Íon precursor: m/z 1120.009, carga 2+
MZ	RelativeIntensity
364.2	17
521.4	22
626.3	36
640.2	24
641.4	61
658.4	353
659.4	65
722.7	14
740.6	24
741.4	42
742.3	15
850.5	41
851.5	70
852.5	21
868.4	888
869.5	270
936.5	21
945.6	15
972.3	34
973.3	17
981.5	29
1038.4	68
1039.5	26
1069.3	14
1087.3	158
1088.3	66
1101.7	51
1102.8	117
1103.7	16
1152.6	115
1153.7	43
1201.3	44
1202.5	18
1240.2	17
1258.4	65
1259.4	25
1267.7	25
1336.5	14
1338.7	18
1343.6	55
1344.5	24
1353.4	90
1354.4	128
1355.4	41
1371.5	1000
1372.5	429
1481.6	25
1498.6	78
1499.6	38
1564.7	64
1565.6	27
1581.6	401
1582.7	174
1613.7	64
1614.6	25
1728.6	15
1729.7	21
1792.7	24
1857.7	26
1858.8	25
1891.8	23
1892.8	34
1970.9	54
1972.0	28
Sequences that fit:
* HMIEDDC[Carbamidomethyl]ADNGIPLPNVNSK (prob. 99%)
Molecular formula: C92H147N27O34S2; Share of listed intensity explained: 90%; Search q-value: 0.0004; Taxon: Oryza sativa; Neutral mass: 2238.003 Da; Residues the ladder does not order: H1-M2, E4-D5, C7-A8, P13-L14, P15-N16, N18-K20
Matched peaks:
b12	1371.5
y8	868.4
b12 isotope	1372.5
b14	1581.6
y6	658.4
y8 isotope	869.5
b14 isotope	1582.7
b9	1087.3
b12-NH3	1354.4
y11	1152.6
b12-H2O	1353.4
y14	1498.6
y8-NH3	851.5
b9 isotope	1088.3
y6 isotope	659.4
b11	1258.4
b14-NH3	1564.7
y15	1613.7
y6-NH3	641.4
a12	1343.6
y18	1970.9
b10	1201.3
y11 isotope	1153.7
y8-H2O	850.5
b12-NH3 isotope	1355.4
y14 isotope	1499.6
b5	626.3
b8	972.3
y9	981.5
y18 isotope	1972.0
b14-NH3 isotope	1565.6
y17	1857.7
y14-NH3	1481.6
y12	1267.7
y15 isotope	1614.6
b11 isotope	1259.4
y17 isotope	1858.8
b16	1792.7
y6-H2O	640.2
b17	1891.8
y8-NH3 isotope	852.5
b3-H2O	364.2
b8 isotope	973.3
b9-H2O	1069.3

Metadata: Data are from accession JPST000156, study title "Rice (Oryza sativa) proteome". Species: Oryza sativa. Shotgun proteogenomics of undifferentiated cultured rice cells to build a proteome database that maps peptides to the rice genome and finds novel gene features. Tryptic digests were analysed unfractionated or after strong cation exchange or isoelectric focusing fractionation. Sample details: material: undifferentiated cultured cells; extract: tryptic digest. The digestion used trypsin. Acquisition instrument: LTQ Orbitrap. Fragment tolerance: 0.5 m/z.